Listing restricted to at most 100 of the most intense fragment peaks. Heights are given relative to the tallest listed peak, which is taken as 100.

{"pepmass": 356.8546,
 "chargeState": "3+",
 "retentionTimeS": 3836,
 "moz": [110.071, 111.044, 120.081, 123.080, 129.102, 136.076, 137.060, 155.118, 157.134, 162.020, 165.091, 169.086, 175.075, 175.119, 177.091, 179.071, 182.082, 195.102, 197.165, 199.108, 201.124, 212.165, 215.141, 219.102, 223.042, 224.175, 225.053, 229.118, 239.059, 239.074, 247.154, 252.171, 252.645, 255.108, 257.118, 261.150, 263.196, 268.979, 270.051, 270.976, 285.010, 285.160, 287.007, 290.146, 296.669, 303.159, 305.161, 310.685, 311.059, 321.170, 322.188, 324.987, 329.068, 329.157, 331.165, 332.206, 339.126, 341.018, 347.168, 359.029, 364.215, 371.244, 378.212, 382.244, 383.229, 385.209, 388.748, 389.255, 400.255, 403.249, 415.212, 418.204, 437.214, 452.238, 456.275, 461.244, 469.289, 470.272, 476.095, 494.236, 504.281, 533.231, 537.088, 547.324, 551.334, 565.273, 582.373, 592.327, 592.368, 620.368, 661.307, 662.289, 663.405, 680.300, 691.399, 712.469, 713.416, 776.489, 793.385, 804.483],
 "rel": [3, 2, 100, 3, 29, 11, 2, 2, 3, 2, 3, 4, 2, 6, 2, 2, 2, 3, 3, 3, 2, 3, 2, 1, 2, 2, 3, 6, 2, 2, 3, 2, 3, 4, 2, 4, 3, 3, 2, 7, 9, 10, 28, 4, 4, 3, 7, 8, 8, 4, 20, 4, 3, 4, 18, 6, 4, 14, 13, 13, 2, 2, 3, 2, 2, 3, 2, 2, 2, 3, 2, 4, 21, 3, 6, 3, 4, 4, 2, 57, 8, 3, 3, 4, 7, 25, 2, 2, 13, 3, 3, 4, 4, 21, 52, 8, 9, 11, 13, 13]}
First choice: FKIDAGDRF - almost certain
Modified residues: none | Theoretical neutral mass: 1067.5400 Da | Precursor error: +1.8 ppm | Share of listed intensity explained: 38% | Bond coverage: 8 of 8 | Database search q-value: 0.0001 | Protein match: PDZ and LIM domain protein 7 (PDLIM7, Q9NR12) | Position in protein: 405-413 | Organism: Homo sapiens | Precursor neutral mass: 1067.542 Da | Stretches of unproven order: none
Explained peaks: y2 at 322.188, y3 at 437.214, y4 at 494.236, y5 at 565.273, y6 at 680.300, y7 at 793.385, y8^2+ at 461.244, b3 at 389.255, b4 at 504.281, b4^2+ at 252.645, b8^2+ at 452.238, y2-17 at 305.161, y6-18 at 662.289, b3-18 at 371.244, int GDR at 329.157, imm(F) at 120.081

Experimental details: Species: Homo sapiens. Sample conditions: material: primary tumor tissue (colon); clinical group: colorectal adenocarcinoma; extract: HLA class I peptides (W6/32 immunoprecipitation). No protease was added before measurement. Spectra from Orbitrap Ascend.